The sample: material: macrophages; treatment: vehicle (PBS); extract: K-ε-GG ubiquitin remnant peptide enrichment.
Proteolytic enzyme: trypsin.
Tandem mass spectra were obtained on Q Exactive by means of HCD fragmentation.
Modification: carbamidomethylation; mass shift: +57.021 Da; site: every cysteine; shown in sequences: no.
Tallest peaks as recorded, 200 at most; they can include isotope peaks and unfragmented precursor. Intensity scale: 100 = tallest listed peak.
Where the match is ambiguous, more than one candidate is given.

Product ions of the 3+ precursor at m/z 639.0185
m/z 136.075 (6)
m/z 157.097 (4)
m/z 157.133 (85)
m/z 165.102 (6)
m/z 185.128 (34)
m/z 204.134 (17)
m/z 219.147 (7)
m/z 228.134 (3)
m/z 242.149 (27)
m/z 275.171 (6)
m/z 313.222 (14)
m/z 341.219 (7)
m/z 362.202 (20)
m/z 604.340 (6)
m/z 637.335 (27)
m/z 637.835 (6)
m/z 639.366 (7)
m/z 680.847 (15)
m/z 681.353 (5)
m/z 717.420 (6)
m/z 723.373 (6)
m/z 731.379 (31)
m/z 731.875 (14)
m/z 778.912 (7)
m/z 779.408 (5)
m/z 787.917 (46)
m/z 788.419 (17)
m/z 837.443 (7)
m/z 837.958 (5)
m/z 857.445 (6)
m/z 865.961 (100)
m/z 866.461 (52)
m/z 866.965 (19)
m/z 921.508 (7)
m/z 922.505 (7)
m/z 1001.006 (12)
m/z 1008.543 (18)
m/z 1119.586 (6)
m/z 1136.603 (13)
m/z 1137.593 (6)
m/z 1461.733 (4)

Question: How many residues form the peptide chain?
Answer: 18 amino acid residues.

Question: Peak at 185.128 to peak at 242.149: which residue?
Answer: The spacing of 57.021 matches glycine (G), whose residue mass is 57.021.

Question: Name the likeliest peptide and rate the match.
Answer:
#1 ALGVLTSHQSGFLK[GG]SAGK - secure

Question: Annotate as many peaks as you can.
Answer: 157.097 internal-GV, 157.133 a2+, 185.128 b2+, 204.134 y2+, 242.149 b3+, 275.171 y3+, 313.222 a4+, 341.219 b4+, 362.202 y4+, 604.340 y5+, 637.335 y11++, 637.835 y11++ isotope, 680.847 y12++, 681.353 y12++ isotope, 717.420 y6+, 731.379 y13++, 731.875 y13++ isotope, 778.912 y14-H2O++, 779.408 y14-H2O++ isotope, 787.917 y14++, 788.419 y14++ isotope, 837.443 y15++, 857.445 y16-NH3++, 865.961 y16++, 866.461 y16++ isotope, 866.965 y16++ 2nd isotope, 921.508 y8+, 922.505 y8+ isotope, 1008.543 y9+, 1119.586 y10-NH3+, 1136.603 y10+, 1461.733 y13+

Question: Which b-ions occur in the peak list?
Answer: b2, b3 and b4.

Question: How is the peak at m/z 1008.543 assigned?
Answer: The ion at m/z 1008.543 is y9+, corresponding to the last 9 residues (SGFLKSAGK), charge 1+.